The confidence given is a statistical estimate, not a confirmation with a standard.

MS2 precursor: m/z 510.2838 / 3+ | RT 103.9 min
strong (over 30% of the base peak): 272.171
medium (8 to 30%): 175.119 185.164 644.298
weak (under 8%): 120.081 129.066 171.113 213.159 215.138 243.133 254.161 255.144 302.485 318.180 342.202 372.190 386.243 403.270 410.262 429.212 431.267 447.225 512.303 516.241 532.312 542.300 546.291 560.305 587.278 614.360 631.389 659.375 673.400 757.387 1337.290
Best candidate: LVELFGLIGAEDPR (0.99)
PTMs: none | Calculated monoisotopic mass: 1527.8297 Da | Precursor mass error: -0.1 ppm | Explained intensity: 89% | Backbone bonds with an ion: 9 of 13 | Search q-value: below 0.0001
Peaks accounted for:
  120.081 immonium F
  129.066 internal GA
  171.113 internal GL
  175.119 y(1)
  185.164 a(2)
  213.159 b(2)
  215.138 internal EL-CO
  243.133 internal EL
  254.161 y(2)-H2O
  255.144 y(2)-NH3
  272.171 y(2)
  318.180 internal LFG
  342.202 b(3)
  431.267 internal LFGL
  447.225 internal ELFG
  516.241 y(4)
  587.278 y(5)
  644.298 y(6)
  659.375 b(6)
  757.387 y(7)

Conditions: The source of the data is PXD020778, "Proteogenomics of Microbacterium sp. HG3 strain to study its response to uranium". Sampled organism(s): Microbacterium sp. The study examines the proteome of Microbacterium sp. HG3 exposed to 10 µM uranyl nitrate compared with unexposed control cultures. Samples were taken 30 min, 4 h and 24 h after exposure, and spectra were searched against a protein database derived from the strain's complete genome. Recorded for this sample: strain: HG3. The protein sample was treated with trypsin for digestion. MS/MS acquired on Q Exactive HF.